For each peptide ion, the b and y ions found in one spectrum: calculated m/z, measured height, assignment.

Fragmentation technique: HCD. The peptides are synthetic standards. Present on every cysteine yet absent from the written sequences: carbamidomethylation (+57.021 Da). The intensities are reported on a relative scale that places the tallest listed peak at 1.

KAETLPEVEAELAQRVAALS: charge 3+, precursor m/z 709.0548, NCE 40
106.050 0.210 y1+
200.139 0.150 b2+
219.134 0.400 y2+
272.160 0.090 b5++
320.687 0.040 b6++
329.182 0.230 b3+
385.208 0.070 b7++
430.230 0.160 b4+
434.742 0.090 b8++
499.264 0.170 b9++
534.782 0.060 b10++
543.314 1.000 b5+
616.378 0.130 y6+
743.399 0.030 y14++
744.436 0.300 y7+
769.409 0.870 b7+
815.473 0.620 y8+
833.444 0.170 b15++
868.477 0.450 b8+
882.978 0.080 b16++
918.497 0.120 b17++
928.557 0.260 y9+
954.015 0.080 b18++
997.520 0.210 b9+
1057.600 0.130 y10+
1068.557 0.110 b10+
1128.637 0.130 y11+
1197.600 0.170 b11+
1257.680 0.040 y12+
1310.684 0.060 b12+

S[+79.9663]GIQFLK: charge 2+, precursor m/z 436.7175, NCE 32
147.113 0.870 y1+
260.197 0.490 y2+
324.708 0.070 y5++
338.111 0.130 b3+
407.265 0.500 y3+
466.170 0.020 b4+
535.324 1.000 y4+
648.408 0.190 y5+
705.429 0.380 y6+

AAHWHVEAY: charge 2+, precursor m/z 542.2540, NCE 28
143.081 0.040 b2+
182.081 0.490 y1+
253.118 0.350 y2+
280.140 0.180 b3+
302.143 0.110 b5++
351.677 0.220 b6++
382.161 0.040 y3+
416.198 1.000 b7++
451.717 0.630 b8++
466.220 0.100 b4+
471.217 0.220 y7++
481.229 0.020 y4+
506.735 0.050 y8++
603.279 0.440 b5+
618.288 0.040 y5+
702.347 0.230 b6+
804.367 0.100 y6+
831.390 0.280 b7+
902.427 0.130 b8+
941.426 0.050 y7+

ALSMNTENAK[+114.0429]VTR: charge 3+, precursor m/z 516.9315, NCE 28
175.119 0.190 y1+
185.128 0.310 b2+
276.167 0.130 y2+
309.190 0.050 y4++
375.235 0.230 y3+
466.251 0.060 y7++
573.797 0.320 y9++
617.373 0.190 y4+
639.317 0.240 y10++
682.833 1.000 y11++
688.410 0.180 y5+
802.453 0.340 y6+
931.496 0.160 y7+
1032.543 0.150 y8+
1146.586 0.140 y9+

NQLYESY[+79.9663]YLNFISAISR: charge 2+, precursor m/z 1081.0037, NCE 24
175.119 0.110 y1+
243.109 1.000 b2+
262.151 0.360 y2+
356.193 0.930 b3+
375.235 0.140 y3+
446.272 0.130 y4+
519.256 0.330 b4+
533.304 0.790 y5+
646.388 0.240 y6+
648.299 0.130 b5+
793.457 0.340 y7+
907.500 0.670 y8+
959.953 0.310 y15++
1020.584 0.300 y9+
1141.424 0.080 b8+
1183.647 0.330 y10+
1254.508 0.150 b9+
1513.709 0.540 y12+
1515.619 0.120 b11+
1628.703 0.100 b12+
1642.751 0.260 y13+
1805.815 0.340 y14+

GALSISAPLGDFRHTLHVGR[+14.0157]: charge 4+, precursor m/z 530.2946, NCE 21
129.066 0.020 b2+
242.150 0.090 b3+
329.182 0.080 b4+
379.553 0.020 y9+++
442.266 0.040 b5+
506.948 0.310 y13+++
529.298 0.010 b6+
530.627 0.290 y14+++
559.638 1.000 y15+++
568.825 0.020 y9++
597.332 0.450 y16+++
626.339 0.840 y10++
654.850 0.020 y11++
664.038 0.110 y18+++
759.918 0.130 y13++
795.437 0.020 y14++
838.953 0.120 y15++